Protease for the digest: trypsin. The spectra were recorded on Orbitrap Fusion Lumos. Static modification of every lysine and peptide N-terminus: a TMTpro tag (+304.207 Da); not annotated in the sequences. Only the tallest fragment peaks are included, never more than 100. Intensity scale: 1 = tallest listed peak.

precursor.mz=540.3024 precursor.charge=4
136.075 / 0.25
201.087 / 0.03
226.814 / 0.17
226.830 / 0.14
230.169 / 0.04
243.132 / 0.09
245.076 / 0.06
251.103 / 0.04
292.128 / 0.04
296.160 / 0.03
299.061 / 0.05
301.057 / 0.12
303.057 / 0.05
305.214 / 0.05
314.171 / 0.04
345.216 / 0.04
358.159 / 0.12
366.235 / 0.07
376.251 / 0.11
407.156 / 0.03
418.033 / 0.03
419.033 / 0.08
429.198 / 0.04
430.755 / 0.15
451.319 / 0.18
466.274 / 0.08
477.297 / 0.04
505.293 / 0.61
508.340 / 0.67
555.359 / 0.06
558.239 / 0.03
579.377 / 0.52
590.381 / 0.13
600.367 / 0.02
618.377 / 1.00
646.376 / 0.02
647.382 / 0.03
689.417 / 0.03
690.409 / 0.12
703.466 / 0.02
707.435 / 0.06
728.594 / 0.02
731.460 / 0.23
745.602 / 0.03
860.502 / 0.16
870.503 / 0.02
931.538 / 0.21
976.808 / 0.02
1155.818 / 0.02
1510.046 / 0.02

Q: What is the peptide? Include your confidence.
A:
1. AEIIEAIEDYQAGK: almost certain, 99%

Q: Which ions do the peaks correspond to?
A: 136.075 (Imm-Y) | 201.087 (internal EA) | 243.132 (internal EI) | 245.076 (internal ED) | 292.128 (internal YQ) | 296.160 (internal IEA-H2O) | 305.214 (whole tag) | 314.171 (internal IEA) | 358.159 (internal IED) | 376.251 (b1) | 407.156 (internal DYQ) | 429.198 (internal AIED) | 451.319 (y1) | 477.297 (a2) | 505.293 (b2) | 508.340 (y2) | 579.377 (y3) | 590.381 (a3) | 600.367 (b3-H2O) | 618.377 (b3) | 690.409 (y4-NH3) | 703.466 (a4) | 707.435 (y4) | 731.460 (b4) | 860.502 (b5) | 870.503 (y5) | 931.538 (b6)

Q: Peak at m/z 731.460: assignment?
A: You are looking at b4 at m/z 731.460, which corresponds to the first 4 residues (AEII), charge 1+.

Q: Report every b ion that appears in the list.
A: b1, b2, b3, b4, b5 and b6.

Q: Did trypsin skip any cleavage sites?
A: No missed sites.